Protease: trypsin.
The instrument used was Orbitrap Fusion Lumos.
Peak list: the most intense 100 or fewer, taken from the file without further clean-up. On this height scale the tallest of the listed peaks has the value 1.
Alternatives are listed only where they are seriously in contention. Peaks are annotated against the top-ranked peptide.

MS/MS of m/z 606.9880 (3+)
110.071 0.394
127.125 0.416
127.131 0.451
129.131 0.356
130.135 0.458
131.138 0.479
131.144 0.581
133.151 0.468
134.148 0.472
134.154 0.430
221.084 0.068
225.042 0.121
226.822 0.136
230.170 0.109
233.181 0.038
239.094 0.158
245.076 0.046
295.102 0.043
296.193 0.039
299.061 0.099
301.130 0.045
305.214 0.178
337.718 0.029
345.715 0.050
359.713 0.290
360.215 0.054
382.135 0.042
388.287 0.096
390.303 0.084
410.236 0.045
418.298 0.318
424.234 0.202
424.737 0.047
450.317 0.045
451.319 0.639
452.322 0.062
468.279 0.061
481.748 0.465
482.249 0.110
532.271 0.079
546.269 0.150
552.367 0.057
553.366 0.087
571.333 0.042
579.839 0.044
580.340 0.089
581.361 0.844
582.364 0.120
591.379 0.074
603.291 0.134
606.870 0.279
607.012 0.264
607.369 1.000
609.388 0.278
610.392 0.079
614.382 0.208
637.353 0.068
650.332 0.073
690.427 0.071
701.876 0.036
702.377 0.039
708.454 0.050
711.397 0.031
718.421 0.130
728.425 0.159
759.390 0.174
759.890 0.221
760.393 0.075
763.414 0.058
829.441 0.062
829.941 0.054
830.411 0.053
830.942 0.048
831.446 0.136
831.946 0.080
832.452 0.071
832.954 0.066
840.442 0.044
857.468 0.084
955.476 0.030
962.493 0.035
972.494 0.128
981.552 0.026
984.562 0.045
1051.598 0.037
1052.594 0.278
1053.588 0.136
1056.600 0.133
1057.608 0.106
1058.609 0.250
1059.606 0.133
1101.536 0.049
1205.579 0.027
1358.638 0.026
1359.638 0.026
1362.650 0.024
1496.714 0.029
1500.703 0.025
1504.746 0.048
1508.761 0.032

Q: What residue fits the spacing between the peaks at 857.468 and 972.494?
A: The gap comes to 115.026. The residue that fits is aspartate (D), residue mass 115.027.

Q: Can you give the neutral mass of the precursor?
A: From (m/z − 1.00728) × 3 we get 1817.942 Da.

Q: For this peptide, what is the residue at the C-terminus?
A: Lysine (K)

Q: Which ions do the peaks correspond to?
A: 581.361: b2; 451.319: y1; 131.144: reporter; 131.138: reporter; 134.148: reporter; 133.151: reporter; 481.748: b5^2; 130.135: reporter; 127.131: reporter; 134.154: reporter; 127.125: reporter; 110.071: immonium H; 129.131: reporter; 418.298: b1; 359.713: b3^2; 614.382: y2; 424.234: b4^2; 305.214: tag ion; 728.425: y3; 546.269: b6^2; 603.291: b7^2; 718.421: b3; 972.494: y5; 582.364: b2 13C; 482.249: b5^2 13C; 553.366: a2; 857.468: y4; 390.303: a1; 690.427: a3; 452.322: y1 13C; 360.215: b3^2 13C; 1101.536: y6; 424.737: b4^2 13C; 245.076: int ED; 301.130: int YH; 840.442: y4-NH3; 382.135: int HED; 962.493: b5; 711.397: y3-NH3; 955.476: y5-NH3; 1205.579: b7

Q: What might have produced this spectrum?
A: [+304.2071]-IYHEDENYK[+304.2071] 99%

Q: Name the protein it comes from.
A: Uncharacterized protein (Bd2043, Q6MLG8), residues 90 to 98.